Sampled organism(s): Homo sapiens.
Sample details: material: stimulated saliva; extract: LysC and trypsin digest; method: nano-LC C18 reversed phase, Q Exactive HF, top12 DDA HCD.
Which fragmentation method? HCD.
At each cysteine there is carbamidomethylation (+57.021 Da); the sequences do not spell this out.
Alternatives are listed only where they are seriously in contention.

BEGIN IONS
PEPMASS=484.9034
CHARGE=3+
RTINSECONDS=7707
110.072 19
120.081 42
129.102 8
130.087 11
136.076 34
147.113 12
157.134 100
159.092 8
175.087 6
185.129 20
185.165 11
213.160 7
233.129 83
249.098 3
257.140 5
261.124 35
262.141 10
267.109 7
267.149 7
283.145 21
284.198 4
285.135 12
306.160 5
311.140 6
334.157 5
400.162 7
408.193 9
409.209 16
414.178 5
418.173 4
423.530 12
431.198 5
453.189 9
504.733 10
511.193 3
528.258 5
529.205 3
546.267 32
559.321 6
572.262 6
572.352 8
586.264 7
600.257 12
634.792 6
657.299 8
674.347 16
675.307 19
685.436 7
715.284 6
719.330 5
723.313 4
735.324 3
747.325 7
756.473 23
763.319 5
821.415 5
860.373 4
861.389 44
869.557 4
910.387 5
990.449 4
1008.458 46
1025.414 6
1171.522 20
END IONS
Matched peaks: 110.072: imm. H | 120.081: imm. F | 129.102: y1-18 | 130.087: y1-17 | 136.076: imm. Y | 147.113: y1 | 157.134: a2 | 159.092: imm. W | 185.129: b2 | 233.129: internal PY-28 | 249.098: internal EH-18 | 257.140: internal HF-28 | 261.124: internal PY | 262.141: y2 | 267.109: internal EH | 283.145: internal YF-28 | 285.135: internal HF | 306.160: internal FW-28 | 311.140: internal YF | 334.157: internal FW | 400.162: internal HFD | 408.193: internal PYF | 409.209: y3 | 414.178: internal EHF | 423.530: y9^3 | 431.198: y6^2 | 453.189: internal WEH | 504.733: y7^2 | 528.258: y4-18 | 529.205: internal EHFD | 546.267: y4 | 586.264: y8^2 | 600.257: internal FWEH | 634.792: y9^2 | 657.299: y5-18 | 675.307: y5 | 723.313: internal PYFWE | 860.373: internal PYFWEH | 861.389: y6 | 990.449: y7-18 | 1008.458: y7 | 1171.522: y8
Match: ALPYFWEHFDK
Conf.: 0.99
Modified residues: none; Elemental formula: C73H93N15O17; Share of listed intensity explained: 83%; Bond coverage: 9 of 10; Source protein: Elongation factor 1-gamma (EEF1G, P26641); Species: Homo sapiens; Neutral mass: 1451.688 Da